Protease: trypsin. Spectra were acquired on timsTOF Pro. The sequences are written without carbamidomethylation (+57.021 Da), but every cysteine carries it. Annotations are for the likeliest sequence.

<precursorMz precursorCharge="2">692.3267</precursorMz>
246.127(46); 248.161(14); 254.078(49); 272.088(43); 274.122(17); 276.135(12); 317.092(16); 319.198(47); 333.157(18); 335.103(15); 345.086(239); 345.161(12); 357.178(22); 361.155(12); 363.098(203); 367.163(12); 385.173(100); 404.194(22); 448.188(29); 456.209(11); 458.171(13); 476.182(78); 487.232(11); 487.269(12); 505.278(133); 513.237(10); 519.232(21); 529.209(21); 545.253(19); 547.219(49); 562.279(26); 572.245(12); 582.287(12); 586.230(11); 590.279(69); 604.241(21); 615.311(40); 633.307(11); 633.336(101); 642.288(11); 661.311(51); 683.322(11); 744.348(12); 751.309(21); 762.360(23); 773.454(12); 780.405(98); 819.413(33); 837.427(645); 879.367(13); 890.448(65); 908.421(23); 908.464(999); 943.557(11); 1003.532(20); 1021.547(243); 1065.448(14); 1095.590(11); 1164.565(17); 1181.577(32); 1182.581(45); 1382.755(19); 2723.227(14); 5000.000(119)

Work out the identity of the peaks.
248.161  y2
319.198  y3
505.278  y4
633.336  y5
780.405  y6
837.427  y7
908.464  y8
1021.547  y9
1181.577  y10
363.098  b3
476.182  b4
547.219  b5
604.241  b6
751.309  b7
879.367  b8
1065.448  b9
487.269  y4-H2O
819.413  y7-H2O
890.448  y8-H2O
1003.532  y9-H2O
582.287  y10-H2O++
345.086  b3-H2O
458.171  b4-H2O
529.209  b5-H2O
586.230  b6-H2O
335.103  a3
448.188  a4
683.322  prec-H2O++
246.127  CI-CO internal
274.122  CI internal
276.135  FQ internal
333.157  GFQ internal
345.161  CIA internal
361.155  SCI internal
404.194  AGFQ internal
487.232  QWAT internal
519.232  GFQW internal
1182.581  y10 isotope

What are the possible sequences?
DSCIAGFQWATK - 0.99

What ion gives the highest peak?
m/z 908.464 = y8; the last 8 residues (AGFQWATK), charge 1+.

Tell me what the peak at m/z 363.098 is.
That's b3 at m/z 363.098, in other words the first 3 residues (DSC), charge 1+.